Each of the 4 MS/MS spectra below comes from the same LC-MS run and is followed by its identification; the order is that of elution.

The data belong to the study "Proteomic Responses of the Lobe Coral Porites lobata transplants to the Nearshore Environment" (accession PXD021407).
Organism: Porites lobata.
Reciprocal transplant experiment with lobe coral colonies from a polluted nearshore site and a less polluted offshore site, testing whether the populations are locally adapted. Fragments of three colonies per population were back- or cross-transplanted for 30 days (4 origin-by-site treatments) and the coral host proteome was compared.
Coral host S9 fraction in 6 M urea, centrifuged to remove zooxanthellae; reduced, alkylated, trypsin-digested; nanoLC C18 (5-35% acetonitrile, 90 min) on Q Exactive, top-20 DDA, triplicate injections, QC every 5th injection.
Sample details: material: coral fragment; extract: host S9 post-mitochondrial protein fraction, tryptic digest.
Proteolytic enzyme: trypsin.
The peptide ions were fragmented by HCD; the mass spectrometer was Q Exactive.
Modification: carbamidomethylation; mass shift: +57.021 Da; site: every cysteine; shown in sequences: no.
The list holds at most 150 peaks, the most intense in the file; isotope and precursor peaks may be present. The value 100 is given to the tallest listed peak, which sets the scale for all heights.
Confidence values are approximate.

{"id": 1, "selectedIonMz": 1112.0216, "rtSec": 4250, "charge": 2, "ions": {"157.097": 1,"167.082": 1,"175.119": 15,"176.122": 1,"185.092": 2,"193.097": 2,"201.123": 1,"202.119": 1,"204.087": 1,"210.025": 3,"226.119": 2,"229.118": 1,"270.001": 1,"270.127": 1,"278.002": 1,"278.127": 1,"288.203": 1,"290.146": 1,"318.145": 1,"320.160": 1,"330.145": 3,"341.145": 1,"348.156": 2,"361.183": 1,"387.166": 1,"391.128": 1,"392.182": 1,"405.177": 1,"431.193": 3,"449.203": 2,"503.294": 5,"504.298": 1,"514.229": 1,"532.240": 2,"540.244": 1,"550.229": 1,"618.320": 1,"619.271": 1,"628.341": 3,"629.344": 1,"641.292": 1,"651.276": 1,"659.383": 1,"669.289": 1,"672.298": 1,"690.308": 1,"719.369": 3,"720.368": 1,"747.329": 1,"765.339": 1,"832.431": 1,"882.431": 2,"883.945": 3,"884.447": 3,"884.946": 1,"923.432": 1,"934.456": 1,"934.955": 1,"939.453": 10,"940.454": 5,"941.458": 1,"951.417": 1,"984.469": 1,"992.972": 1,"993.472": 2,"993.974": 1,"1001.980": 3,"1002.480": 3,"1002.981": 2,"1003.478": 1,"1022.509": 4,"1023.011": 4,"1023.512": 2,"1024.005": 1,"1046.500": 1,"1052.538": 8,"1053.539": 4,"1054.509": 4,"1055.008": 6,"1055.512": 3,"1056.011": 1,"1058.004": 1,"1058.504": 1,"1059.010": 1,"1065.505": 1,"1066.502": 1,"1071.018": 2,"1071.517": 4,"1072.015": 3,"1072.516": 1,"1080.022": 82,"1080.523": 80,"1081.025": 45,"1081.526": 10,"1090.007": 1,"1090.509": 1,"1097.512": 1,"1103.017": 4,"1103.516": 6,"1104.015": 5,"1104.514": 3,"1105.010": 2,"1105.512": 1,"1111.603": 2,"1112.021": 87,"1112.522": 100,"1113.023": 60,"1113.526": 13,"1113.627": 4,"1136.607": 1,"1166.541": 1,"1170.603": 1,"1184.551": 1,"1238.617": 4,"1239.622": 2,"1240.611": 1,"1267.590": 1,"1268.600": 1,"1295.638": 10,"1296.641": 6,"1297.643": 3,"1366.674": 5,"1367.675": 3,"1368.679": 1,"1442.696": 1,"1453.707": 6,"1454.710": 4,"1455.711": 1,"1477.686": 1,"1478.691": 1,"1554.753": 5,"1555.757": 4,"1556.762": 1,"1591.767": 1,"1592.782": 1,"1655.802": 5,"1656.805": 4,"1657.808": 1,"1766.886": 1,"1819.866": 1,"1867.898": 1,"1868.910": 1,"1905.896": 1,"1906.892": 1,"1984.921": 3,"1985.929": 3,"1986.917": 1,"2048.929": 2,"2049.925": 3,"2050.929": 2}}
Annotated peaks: 157.097 PS-CO internal, 167.082 PS-H2O internal, 175.119 y(1), 176.122 y(1) M+1, 185.092 PS internal, 193.097 a(2), 288.203 y(2), 290.146 a(3), 318.145 b(3), 330.145 YPS-H2O internal, 348.156 YPS internal, 387.166 b(4)-H2O, 405.177 b(4), 449.203 PSYT internal, 503.294 y(4), 504.298 y(4) M+1, 550.229 b(5)-H2O, 618.320 y(5), 641.292 a(6), 651.276 b(6)-H2O, 669.289 b(6), 719.369 y(6), 720.368 y(6) M+1, 882.431 y(7), 939.453 y(8), 940.454 y(8) M+1, 941.458 y(8) M+2, 992.972 y(18)-H2O²⁺, 993.472 y(18)-NH3²⁺, 993.974 y(18)-NH3²⁺ M+1, 1001.980 y(18)²⁺, 1002.480 y(18)²⁺ M+1, 1002.981 y(18)²⁺ M+2, 1003.478 y(18)²⁺ M+3, 1052.538 y(9), 1053.539 y(9) M+1, 1103.017 precursor-H2O²⁺, 1103.516 precursor-NH3²⁺, 1104.015 precursor-NH3²⁺ M+1, 1104.514 precursor-NH3²⁺ M+2, 1105.010 precursor-NH3²⁺ M+3, 1112.021 precursor²⁺, 1112.522 precursor²⁺ M+1, 1113.023 precursor²⁺ M+2, 1113.526 precursor²⁺ M+3, 1238.617 y(10), 1239.622 y(10) M+1, 1295.638 y(11), 1296.641 y(11) M+1, 1297.643 y(11) M+2, 1366.674 y(12), 1367.675 y(12) M+1, 1368.679 y(12) M+2, 1453.707 y(13), 1454.710 y(13) M+1, 1455.711 y(13) M+2, 1554.753 y(14), 1555.757 y(14) M+1, 1556.762 y(14) M+2, 1655.802 y(15), 1656.805 y(15) M+1, 1657.808 y(15) M+2, 1905.896 y(17), 1906.892 y(17) M+1, 2048.929 b(19), 2049.925 b(19) M+1, 2050.929 b(19) M+2
Possible peptides: {"GYPSYTTSAGWLGYTDSQLR": "near certain"}

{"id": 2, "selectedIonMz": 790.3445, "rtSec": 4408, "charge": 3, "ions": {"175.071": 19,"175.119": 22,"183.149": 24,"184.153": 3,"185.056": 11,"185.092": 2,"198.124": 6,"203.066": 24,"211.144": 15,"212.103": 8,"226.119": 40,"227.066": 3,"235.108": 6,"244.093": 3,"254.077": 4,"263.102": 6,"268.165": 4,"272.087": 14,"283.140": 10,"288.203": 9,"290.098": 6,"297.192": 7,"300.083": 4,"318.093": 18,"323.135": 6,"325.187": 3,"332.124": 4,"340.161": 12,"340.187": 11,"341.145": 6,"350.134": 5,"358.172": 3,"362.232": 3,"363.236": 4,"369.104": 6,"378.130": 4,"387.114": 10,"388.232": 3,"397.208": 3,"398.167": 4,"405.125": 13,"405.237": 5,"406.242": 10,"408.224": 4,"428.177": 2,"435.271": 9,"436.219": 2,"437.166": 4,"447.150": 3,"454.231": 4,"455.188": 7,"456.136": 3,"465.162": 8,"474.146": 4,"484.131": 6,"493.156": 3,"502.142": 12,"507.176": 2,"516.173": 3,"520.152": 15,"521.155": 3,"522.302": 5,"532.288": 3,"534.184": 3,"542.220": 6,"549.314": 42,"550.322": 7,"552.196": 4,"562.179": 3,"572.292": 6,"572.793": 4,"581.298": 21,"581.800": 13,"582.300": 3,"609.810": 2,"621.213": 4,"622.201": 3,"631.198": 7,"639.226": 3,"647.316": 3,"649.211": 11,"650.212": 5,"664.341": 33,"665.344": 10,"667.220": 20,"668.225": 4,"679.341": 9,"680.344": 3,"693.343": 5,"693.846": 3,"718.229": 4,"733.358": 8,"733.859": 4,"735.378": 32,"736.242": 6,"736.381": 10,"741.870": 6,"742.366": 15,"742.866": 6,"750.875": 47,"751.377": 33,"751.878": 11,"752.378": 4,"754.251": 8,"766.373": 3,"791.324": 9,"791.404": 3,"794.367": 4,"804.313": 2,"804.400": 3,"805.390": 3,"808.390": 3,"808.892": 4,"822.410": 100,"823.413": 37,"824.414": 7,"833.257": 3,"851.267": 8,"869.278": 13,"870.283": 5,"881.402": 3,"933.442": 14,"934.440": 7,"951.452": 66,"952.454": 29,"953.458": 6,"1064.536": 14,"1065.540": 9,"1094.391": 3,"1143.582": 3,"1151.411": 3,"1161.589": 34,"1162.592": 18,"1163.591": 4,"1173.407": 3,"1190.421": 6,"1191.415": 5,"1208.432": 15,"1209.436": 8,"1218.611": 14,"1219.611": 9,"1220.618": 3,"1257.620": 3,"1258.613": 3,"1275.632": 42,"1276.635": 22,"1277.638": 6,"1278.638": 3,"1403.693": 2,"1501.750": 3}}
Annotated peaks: 175.071 a(2), 175.119 y(1), 183.149 PL-CO internal, 184.153 PL-CO internal M+1, 185.056 b(2)-H2O, 198.124 PQ-CO internal, 203.066 b(2), 211.144 PL internal, 212.103 GGP internal, 226.119 PQ internal, 235.108 FS internal, 263.102 DF internal, 268.165 GPL internal, 272.087 b(3)-H2O, 283.140 PQG internal, 288.203 y(2), 290.098 b(3), 300.083 SDD-H2O internal, 318.093 SDD internal, 325.187 GGPL internal, 332.124 DFS-H2O internal, 340.161 PQGG internal, 340.187 PLE internal, 341.145 DPQ internal, 350.134 DFS internal, 378.130 DDF internal, 387.114 b(4)-H2O, 397.208 GPLE internal, 398.167 DPQG internal, 405.125 b(4), 428.177 SDPQ internal, 435.271 y(3), 465.162 SDDF internal, 502.142 b(5)-H2O, 520.152 b(5), 521.155 b(5) M+1, 532.288 y(4)-NH3, 549.314 y(4), 550.322 y(4) M+1, 572.292 y(10)-H2O²⁺, 572.793 y(10)-H2O²⁺ M+1, 581.298 y(10)²⁺, 581.800 y(10)²⁺ M+1, 582.300 y(10)²⁺ M+2, 609.810 y(11)²⁺, 639.226 a(6), 647.316 y(5)-NH3, 649.211 b(6)-H2O, 650.212 b(6)-H2O M+1, 664.341 y(5), 665.344 y(5) M+1, 667.220 b(6), 668.225 b(6) M+1, 693.343 y(13)-H2O²⁺, 693.846 y(13)-H2O²⁺ M+1, 735.378 y(6), 736.242 b(7)-H2O, 736.381 y(6) M+1, 741.870 y(14)-H2O²⁺, 742.366 y(14)-NH3²⁺, 742.866 y(14)-NH3²⁺ M+1, 750.875 y(14)²⁺, 751.377 y(14)²⁺ M+1, 751.878 y(14)²⁺ M+2, 752.378 y(14)²⁺ M+3, 754.251 b(7), 804.400 y(7)-H2O, 805.390 y(7)-NH3, 808.390 y(15)²⁺, 808.892 y(15)²⁺ M+1, 822.410 y(7), 823.413 y(7) M+1, 824.414 y(7) M+2, 851.267 b(8)-H2O, 869.278 b(8), 870.283 b(8) M+1, 933.442 y(8)-H2O, 934.440 y(8)-H2O M+1, 951.452 y(8), 952.454 y(8) M+1, 953.458 y(8) M+2, 1064.536 y(9), 1065.540 y(9) M+1, 1094.391 b(10), 1143.582 y(10)-H2O, 1151.411 b(11), 1161.589 y(10), 1162.592 y(10) M+1, 1163.591 y(10) M+2, 1190.421 b(12)-H2O, 1191.415 b(12)-H2O M+1, 1208.432 b(12), 1209.436 b(12) M+1, 1218.611 y(11), 1219.611 y(11) M+1, 1220.618 y(11) M+2, 1257.620 y(12)-H2O, 1258.613 y(12)-NH3, 1275.632 y(12), 1276.635 y(12) M+1, 1277.638 y(12) M+2, 1278.638 y(12) M+3, 1403.693 y(13)
Possible peptides: {"DSSDDFSDPQGGPLESADNFLR": "near certain"}

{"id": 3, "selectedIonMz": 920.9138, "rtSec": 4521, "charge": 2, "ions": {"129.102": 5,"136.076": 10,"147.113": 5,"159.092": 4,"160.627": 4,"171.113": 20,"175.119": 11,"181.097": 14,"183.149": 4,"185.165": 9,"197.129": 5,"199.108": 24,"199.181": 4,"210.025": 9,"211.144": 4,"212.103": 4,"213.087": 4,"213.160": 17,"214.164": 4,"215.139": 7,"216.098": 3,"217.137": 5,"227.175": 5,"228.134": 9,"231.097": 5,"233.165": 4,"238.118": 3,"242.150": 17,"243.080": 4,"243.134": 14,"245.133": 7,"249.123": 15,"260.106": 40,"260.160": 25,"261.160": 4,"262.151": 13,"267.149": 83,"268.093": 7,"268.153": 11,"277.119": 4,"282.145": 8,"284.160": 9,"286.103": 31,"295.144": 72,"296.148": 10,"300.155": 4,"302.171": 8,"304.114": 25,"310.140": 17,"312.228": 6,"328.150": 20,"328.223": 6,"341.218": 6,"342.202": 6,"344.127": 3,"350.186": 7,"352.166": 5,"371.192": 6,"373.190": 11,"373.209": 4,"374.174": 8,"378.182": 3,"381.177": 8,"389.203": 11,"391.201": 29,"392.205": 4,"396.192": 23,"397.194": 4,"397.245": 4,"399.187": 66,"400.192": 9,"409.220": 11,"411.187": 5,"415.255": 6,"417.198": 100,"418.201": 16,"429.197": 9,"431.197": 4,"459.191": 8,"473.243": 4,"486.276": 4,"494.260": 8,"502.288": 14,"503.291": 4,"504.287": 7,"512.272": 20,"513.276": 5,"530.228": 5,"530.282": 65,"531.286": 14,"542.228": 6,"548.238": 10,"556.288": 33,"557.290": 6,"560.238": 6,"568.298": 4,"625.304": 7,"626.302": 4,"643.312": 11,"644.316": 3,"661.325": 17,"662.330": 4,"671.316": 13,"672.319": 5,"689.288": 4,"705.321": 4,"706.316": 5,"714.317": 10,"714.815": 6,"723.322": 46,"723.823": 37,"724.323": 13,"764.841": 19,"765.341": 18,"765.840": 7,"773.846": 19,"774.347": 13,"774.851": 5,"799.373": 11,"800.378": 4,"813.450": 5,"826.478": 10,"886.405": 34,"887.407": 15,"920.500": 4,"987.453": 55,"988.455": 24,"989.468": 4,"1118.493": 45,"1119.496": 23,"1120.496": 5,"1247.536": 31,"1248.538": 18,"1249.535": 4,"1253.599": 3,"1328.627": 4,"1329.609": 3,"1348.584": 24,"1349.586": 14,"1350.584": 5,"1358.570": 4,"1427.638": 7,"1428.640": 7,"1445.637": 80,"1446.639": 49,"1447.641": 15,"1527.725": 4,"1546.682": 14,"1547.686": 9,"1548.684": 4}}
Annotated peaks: 171.113 TP-CO internal, 175.119 y(1), 181.097 TP-H2O internal, 199.108 TP internal, 213.087 TE-H2O internal, 216.098 SQ internal, 231.097 TE internal, 249.123 FT internal, 262.151 y(2), 267.149 a(2), 268.153 a(2) M+1, 282.145 TPT-H2O internal, 295.144 b(2), 296.148 b(2) M+1, 300.155 TPT internal, 310.140 PTE-H2O internal, 328.150 PTE internal, 378.182 b(3)-H2O, 396.192 b(3), 397.194 b(3) M+1, 409.220 y(3), 429.197 TPTE internal, 459.191 PTEM internal, 556.288 y(4), 557.290 y(4) M+1, 560.238 PTEMT internal, 671.316 y(5), 672.319 y(5) M+1, 705.321 b(6)-H2O, 714.317 y(12)-H2O²⁺, 714.815 y(12)-H2O²⁺ M+1, 764.841 y(13)-H2O²⁺, 765.341 y(13)-H2O²⁺ M+1, 765.840 y(13)-H2O²⁺ M+2, 773.846 y(13)²⁺, 774.347 y(13)²⁺ M+1, 774.851 y(13)²⁺ M+2, 799.373 y(6), 800.378 y(6) M+1, 886.405 y(7), 887.407 y(7) M+1, 987.453 y(8), 988.455 y(8) M+1, 1118.493 y(9), 1119.496 y(9) M+1, 1120.496 y(9) M+2, 1247.536 y(10), 1248.538 y(10) M+1, 1249.535 y(10) M+2, 1348.584 y(11), 1349.586 y(11) M+1, 1350.584 y(11) M+2, 1427.638 y(12)-H2O, 1428.640 y(12)-H2O M+1, 1445.637 y(12), 1446.639 y(12) M+1, 1447.641 y(12) M+2, 1546.682 y(13), 1547.686 y(13) M+1, 1548.684 y(13) M+2
Possible peptides: {"FFTPTEMTSQDFFSR": "near certain"}

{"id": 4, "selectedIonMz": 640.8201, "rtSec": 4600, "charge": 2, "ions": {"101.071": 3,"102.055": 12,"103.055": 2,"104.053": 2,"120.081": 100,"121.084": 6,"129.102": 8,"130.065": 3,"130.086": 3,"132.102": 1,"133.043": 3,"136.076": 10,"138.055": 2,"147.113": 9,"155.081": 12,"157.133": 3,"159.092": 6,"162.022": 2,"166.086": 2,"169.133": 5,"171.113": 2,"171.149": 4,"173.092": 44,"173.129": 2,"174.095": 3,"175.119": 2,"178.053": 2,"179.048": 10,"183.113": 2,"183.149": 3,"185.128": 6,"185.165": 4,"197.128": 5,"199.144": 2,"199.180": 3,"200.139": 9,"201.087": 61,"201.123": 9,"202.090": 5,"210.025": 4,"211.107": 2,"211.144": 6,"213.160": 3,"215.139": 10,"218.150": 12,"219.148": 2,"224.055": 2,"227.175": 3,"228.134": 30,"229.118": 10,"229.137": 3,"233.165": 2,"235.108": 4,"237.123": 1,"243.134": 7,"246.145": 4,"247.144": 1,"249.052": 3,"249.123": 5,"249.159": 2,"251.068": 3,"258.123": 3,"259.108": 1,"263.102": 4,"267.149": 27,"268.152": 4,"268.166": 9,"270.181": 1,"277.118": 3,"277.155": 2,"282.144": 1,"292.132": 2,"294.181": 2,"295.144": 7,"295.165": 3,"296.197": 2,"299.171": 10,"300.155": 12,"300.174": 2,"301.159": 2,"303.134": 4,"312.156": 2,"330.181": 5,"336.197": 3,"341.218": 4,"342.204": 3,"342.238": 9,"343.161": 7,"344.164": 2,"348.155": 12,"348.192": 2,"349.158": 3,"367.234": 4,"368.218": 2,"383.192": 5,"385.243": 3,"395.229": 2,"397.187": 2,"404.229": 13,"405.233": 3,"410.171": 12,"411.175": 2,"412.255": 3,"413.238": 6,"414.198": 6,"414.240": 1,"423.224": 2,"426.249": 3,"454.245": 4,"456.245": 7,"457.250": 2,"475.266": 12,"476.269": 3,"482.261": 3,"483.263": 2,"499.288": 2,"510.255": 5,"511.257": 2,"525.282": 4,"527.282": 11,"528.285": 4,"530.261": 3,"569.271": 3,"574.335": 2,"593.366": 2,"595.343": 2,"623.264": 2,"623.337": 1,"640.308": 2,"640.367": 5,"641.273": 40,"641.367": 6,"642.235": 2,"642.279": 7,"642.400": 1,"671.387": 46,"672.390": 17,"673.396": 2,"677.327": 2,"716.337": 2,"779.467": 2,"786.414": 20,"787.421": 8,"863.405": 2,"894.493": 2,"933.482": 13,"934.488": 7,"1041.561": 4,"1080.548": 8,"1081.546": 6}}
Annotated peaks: 102.055 imm(E), 120.081 imm(F), 121.084 imm(F) M+1, 129.102 y(1)-H2O, 130.086 y(1)-NH3, 147.113 y(1), 159.092 imm(W), 169.133 PV-CO internal, 171.113 VA internal, 173.092 a(2), 174.095 a(2) M+1, 197.128 PV internal, 200.139 y(2)-H2O, 201.087 b(2), 201.123 y(2)-NH3, 202.090 b(2) M+1, 218.150 y(2), 235.108 FD-CO internal, 249.123 EF-CO internal, 258.123 AW internal, 259.108 EF-H2O internal, 263.102 FD internal, 267.149 FF-CO internal, 268.152 FF-CO internal M+1, 268.166 PVA internal, 277.118 EF internal, 295.144 FF internal, 312.156 DPV internal, 336.197 y(6)²⁺, 348.155 b(3), 349.158 b(3) M+1, 383.192 DPVA internal, 404.229 y(3), 405.233 y(3) M+1, 410.171 FFD internal, 411.175 FFD internal M+1, 454.245 PVAW internal, 475.266 y(4), 476.269 y(4) M+1, 525.282 PVAWA internal, 574.335 y(5), 671.387 y(6), 672.390 y(6) M+1, 673.396 y(6) M+2, 786.414 y(7), 787.421 y(7) M+1, 933.482 y(8), 934.488 y(8) M+1, 1080.548 y(9), 1081.546 y(9) M+1
Possible peptides: {"AEFFDPVAWAK": "near certain"}